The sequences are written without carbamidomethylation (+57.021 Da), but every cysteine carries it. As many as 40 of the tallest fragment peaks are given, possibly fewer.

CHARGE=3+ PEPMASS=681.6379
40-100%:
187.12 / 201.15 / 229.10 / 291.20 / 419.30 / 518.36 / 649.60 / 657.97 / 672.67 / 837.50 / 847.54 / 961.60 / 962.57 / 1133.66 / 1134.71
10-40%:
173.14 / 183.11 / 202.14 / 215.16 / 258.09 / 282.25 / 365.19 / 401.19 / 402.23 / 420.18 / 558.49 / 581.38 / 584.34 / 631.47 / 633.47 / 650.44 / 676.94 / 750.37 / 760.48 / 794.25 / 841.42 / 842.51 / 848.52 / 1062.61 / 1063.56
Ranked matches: {"GEALSSEGDENIEQSQGHR": 0.60}
Observed mass: 2041.892 Da
Annotated peaks: b2 187.12, b3 258.09, y15^3 558.49, y5 584.34, y7 841.42, y7+i 842.51

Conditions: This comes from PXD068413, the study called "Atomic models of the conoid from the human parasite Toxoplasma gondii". Taxonomy: Toxoplasma gondii. Peptides were generated by digestion with trypsin. Note that the instrument was Orbitrap Eclipse. The fragment scans are low resolution (about ±0.5 m/z).